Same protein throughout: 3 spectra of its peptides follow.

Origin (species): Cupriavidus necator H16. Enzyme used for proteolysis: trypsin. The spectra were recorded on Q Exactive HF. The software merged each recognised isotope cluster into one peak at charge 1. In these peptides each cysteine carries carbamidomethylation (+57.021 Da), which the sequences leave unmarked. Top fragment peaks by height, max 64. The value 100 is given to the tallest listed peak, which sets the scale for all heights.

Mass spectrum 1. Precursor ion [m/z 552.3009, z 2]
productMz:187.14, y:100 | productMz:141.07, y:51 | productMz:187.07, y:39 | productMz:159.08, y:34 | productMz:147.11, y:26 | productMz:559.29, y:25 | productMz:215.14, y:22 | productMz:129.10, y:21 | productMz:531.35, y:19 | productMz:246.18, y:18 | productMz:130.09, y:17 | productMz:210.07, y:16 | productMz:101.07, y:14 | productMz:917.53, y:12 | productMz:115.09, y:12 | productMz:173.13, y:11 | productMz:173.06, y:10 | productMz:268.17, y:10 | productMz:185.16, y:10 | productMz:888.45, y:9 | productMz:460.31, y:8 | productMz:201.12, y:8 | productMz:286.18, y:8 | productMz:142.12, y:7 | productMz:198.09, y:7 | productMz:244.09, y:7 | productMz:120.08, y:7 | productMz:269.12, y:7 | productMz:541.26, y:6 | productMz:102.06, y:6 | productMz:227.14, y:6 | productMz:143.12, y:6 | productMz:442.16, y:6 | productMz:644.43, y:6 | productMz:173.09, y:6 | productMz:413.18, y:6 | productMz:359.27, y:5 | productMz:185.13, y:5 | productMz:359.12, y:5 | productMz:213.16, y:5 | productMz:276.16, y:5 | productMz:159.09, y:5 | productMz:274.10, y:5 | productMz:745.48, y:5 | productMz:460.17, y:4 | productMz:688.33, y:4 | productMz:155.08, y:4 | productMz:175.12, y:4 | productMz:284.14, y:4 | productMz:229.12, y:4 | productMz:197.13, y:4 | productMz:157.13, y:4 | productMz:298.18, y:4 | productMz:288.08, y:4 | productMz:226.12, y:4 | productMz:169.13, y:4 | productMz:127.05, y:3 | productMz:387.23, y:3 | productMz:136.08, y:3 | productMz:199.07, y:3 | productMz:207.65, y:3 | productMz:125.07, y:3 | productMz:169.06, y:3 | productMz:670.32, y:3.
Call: ADGDTLATIVK
Estimated confidence: secure
Matched peaks:
ion	m/z
y1-H2O	129.10
y1-NH3	130.09
y1	147.11
a2	159.08
b2-H2O	169.06
b2	187.07
b3	244.09
y2	246.18
internal TLA-H2O	268.17
internal GDT	274.10
internal TLA	286.18
internal DGD	288.08
b4	359.12
y3	359.27
b5-H2O	442.16
b5	460.17
y4	460.31
y5	531.35
y6	644.43
y7	745.48
y9	917.53

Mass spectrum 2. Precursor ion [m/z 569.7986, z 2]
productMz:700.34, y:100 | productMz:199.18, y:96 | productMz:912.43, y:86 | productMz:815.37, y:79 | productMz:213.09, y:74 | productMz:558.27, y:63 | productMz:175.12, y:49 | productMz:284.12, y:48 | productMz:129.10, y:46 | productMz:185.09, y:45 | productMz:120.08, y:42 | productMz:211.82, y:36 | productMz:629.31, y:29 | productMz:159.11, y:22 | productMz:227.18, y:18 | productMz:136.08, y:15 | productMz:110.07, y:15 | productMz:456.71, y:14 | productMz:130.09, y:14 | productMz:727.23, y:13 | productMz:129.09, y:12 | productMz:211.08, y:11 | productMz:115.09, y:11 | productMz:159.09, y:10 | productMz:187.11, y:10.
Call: LLPDAAGYYR
Estimated confidence: secure
Matched peaks:
ion	m/z
immonium Y	136.08
y1	175.12
internal PD-CO	185.09
a2	199.18
internal PD	213.09
b2	227.18
internal PDA	284.12
y8^2+	456.71
y4	558.27
y5	629.31
y6	700.34
y7	815.37
y8	912.43

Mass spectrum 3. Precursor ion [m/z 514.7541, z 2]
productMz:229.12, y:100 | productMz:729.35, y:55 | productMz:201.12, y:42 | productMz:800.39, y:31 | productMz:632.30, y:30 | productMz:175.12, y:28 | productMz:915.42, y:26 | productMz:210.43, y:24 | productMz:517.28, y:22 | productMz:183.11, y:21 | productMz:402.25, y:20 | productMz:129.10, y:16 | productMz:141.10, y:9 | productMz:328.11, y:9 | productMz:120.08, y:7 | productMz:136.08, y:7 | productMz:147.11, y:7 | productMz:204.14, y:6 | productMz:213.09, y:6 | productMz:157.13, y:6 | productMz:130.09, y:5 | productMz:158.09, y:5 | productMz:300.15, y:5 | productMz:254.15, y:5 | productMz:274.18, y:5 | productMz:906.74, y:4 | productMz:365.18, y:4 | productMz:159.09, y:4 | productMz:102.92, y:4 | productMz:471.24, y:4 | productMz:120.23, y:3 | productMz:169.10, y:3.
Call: IDAPDDQVR
Estimated confidence: secure
Matched peaks:
ion	m/z
internal AP-CO	141.10
y1-NH3	158.09
internal AP	169.10
y1	175.12
a2	201.12
internal PD	213.09
b2	229.12
y2	274.18
b3	300.15
internal PDD	328.11
y6^2+	365.18
y3	402.25
y4	517.28
y5	632.30
y6	729.35
y7	800.39
y8	915.42

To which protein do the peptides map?
Lytic transglycosylase domain-containing protein (H16_A0250, Q0KF19).

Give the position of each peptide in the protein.
IDAPDDQVR (101-109), ADGDTLATIVK (235-245), LLPDAAGYYR (285-294).

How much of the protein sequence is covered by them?
The peptides include 30 of the 650 residues of the protein (5%).